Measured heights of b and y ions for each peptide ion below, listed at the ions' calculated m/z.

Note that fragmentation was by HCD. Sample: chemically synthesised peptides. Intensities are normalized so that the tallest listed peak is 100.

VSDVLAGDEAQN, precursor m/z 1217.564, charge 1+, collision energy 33
133.061 2 y1
187.108 13 b2
261.119 27 y2
302.135 100 b3
332.156 10 y3
401.203 37 b4
461.199 8 y4
514.287 20 b5
585.324 13 b6
633.247 3 y6
642.346 4 b7
704.285 6 y7
757.373 5 b8
817.369 4 y8
886.415 6 b9
957.452 2 b10

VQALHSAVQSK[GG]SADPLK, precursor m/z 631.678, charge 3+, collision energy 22
147.113 18 y1
228.134 32 b2
299.171 11 b3
357.250 70 y3
403.730 12 b8++
467.759 21 b9++
480.261 21 y8++
544.291 23 y9++
593.825 11 y10++
630.346 41 y6
707.383 15 b7
741.389 21 y13++
768.892 100 b14++
797.931 21 y14++
806.452 26 b8
833.450 83 y15++
873.960 26 b16++
897.479 13 y16++
934.510 22 b9
959.516 30 y8

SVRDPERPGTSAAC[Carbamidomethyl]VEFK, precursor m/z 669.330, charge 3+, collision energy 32
147.113 22 y1
187.108 2 b2
294.181 41 y2
343.209 3 b3
420.720 7 b7++
423.224 6 y3
458.236 40 b4
548.281 2 b10++
583.779 2 y11++
591.797 3 b11++
627.315 7 b12++
661.830 2 y12++
662.834 18 b13++
684.331 5 b6
742.849 33 b14++
774.877 31 y14++
792.383 21 b15++
824.397 5 y7
832.391 4 y15++
840.432 2 b7
856.905 100 b16++
910.441 2 y16++
911.429 4 y8
930.439 15 b17++
1166.551 4 y11

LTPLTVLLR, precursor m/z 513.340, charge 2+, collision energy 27
215.139 11 b2
312.192 2 b3
401.287 2 y3
406.274 100 y7++
456.797 3 y8++
500.355 3 y4
601.403 18 y5
714.487 4 y6
811.540 26 y7

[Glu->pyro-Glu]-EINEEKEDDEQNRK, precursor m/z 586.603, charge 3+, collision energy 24
225.123 7 b2
273.161 15 y4++
337.683 75 y5++
339.166 23 b3
395.196 66 y6++
417.257 10 y3
452.710 18 y7++
468.209 19 b4
517.231 20 y8++
581.278 100 y9++
597.251 10 b5
645.800 50 y10++
710.321 38 y11++
767.342 33 y12++
806.348 12 b13++
969.416 28 b8
1084.443 42 b9

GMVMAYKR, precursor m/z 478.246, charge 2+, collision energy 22
189.069 40 b2
288.138 40 b3
334.681 20 y5++
384.215 100 y6++
466.277 20 y3
537.314 40 y4
668.355 80 y5
767.423 40 y6

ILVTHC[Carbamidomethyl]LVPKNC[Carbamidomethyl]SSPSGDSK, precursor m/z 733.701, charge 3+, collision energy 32
147.113 23 y1
227.175 100 b2
234.145 70 y2
326.244 13 b3
406.193 9 y4
564.350 10 b5
583.759 14 y11++
590.278 78 y6
632.285 75 y12++
677.310 30 y7
681.820 7 y13++
724.381 46 b6
764.342 41 y8
818.377 28 y15++
837.465 44 b7
886.906 26 y16++
924.373 37 y9
936.534 78 b8
937.430 20 y17++
983.480 10 b18++
986.964 47 y18++
1038.416 51 y10
1166.511 16 y11
1263.563 99 y12
1362.632 10 y13
1475.716 8 y14
1635.746 9 y15

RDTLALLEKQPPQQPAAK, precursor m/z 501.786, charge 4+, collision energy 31
147.113 10 y1
193.624 6 y4++
218.150 11 y2
272.135 4 b2
279.156 4 b5++
289.187 6 y3
335.698 1 b6++
370.208 3 y7++
373.183 18 b3
386.240 49 y4
418.735 16 y8++
445.586 1 y12+++
482.764 3 y9++
483.280 1 y13+++
486.267 40 b4
514.298 6 y5
540.302 3 b14+++
546.812 8 y10++
557.304 100 b5
584.838 30 b10++
596.332 3 b16+++
611.333 14 y11++
633.364 7 b11++
667.875 14 y12++
670.388 56 b6
681.891 2 b12++
724.417 7 y13++
739.410 14 y7
745.920 8 b13++
759.936 4 y14++
783.472 10 b7
809.949 1 b14++
836.462 67 y8
912.515 9 b8
929.513 1 b17++
964.521 4 y9
1040.610 7 b9
1092.616 1 y10

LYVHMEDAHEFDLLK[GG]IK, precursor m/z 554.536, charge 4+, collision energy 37
147.113 60 y1
260.197 41 y2
277.155 40 b2
502.335 100 y3
513.282 16 b4
548.748 15 b9++
613.269 37 b10++
613.973 12 y14+++
615.419 33 y4
628.854 9 y9++
644.323 8 b5
664.372 8 y10++
701.351 5 y16+++
728.503 15 y5
744.317 63 b12++
843.530 18 y6
851.927 16 y13++
888.392 9 b7
920.457 10 y14++
959.429 17 b8
990.598 18 y7
1119.641 9 y8
1225.531 9 b10

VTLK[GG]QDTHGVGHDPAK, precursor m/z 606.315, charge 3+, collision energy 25
147.113 9 y1
201.123 24 b2
315.203 55 y3
459.233 5 y9++
509.757 23 y10++
519.272 3 b8++
556.345 7 b4
567.270 11 y11++
624.310 6 y6
631.300 29 y12++
684.404 4 b5
751.871 64 b13++
752.369 91 y13++
780.400 13 y8
799.431 10 b6
800.397 5 b14++
808.911 100 y14++
835.916 10 b15++
859.434 53 y15++

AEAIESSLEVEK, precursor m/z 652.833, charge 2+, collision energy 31
147.113 6 y1
201.087 95 b2
272.124 100 b3
276.155 10 y2
375.224 17 y3
385.208 11 b4
504.266 12 y4
514.251 3 b5
517.274 3 y9++
617.350 10 y5
704.383 25 y6
791.415 65 y7
920.457 85 y8
1033.541 25 y9
1104.578 32 y10

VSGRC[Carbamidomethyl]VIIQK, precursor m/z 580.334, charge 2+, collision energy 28
147.113 34 y1
275.171 29 y2
386.710 16 b7++
388.255 20 y3
443.252 8 b8++
487.284 5 y8++
507.282 7 b9++
530.800 9 y9++
560.261 5 b5
659.329 15 b6
772.413 68 b7
885.497 100 b8
1013.556 66 b9

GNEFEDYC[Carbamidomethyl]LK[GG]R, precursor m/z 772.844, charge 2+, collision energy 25
172.072 24 b2
175.119 33 y1
301.114 61 b3
417.257 21 y2
448.183 17 b4
530.341 24 y3
549.256 7 y7++
577.225 15 b5
622.790 22 y8++
687.311 24 y9++
690.372 54 y4
692.252 13 b6
744.333 19 y10++
853.435 55 y5
855.316 12 b7
968.462 95 y6
1015.346 6 b8
1097.504 100 y7
1244.573 56 y8

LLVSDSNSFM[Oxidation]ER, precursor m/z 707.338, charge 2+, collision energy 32
175.119 8 y1
227.175 100 b2
304.162 4 y2
326.244 7 b3
451.197 7 y3
594.253 1 y10++
598.265 8 y4
685.297 13 y5
799.340 13 y6
886.372 30 y7
1001.399 23 y8
1088.431 83 y9
1187.500 46 y10
1300.584 3 y11